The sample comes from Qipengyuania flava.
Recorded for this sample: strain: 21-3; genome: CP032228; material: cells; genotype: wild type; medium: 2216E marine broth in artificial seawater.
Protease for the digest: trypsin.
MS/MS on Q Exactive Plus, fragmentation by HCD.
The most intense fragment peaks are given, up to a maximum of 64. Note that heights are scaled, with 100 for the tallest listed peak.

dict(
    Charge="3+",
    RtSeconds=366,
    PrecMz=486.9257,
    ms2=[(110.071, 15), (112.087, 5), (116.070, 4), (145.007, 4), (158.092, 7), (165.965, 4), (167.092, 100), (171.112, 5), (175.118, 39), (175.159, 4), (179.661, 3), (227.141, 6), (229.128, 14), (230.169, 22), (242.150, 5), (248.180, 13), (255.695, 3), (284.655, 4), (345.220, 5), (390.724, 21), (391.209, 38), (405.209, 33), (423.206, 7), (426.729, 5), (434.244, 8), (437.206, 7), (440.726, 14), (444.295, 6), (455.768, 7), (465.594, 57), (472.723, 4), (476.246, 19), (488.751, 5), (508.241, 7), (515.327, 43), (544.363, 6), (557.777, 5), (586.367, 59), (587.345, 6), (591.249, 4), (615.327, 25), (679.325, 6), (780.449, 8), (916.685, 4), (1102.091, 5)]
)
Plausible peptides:
* [TMT6plex]-GGM[Oxidation]TSH[Carbamidomethyl]AAVVAR [0.90]
Calculated mass: 1457.7612 Da
Bond coverage: 7 of 11
Neutral mass: 1457.755 Da
Fragment annotation: {"586.367": "y6", "465.594": "parent-CH4SO^3", "515.327": "y5", "175.118": "y1", "615.327": "b5-CH4SO", "230.169": "tag ion", "390.724": "y7^2", "476.246": "y9-NH3^2", "110.071": "imm H", "229.128": "y2-NH3", "434.244": "y8^2", "780.449": "y7", "158.092": "y1-NH3", "437.206": "b6^2", "508.241": "b8^2", "679.325": "b5", "444.295": "y4", "112.087": "imm R-NH3", "345.220": "y3", "171.112": "AV internal", "557.777": "b9^2", "242.150": "AAV internal", "472.723": "b7^2"}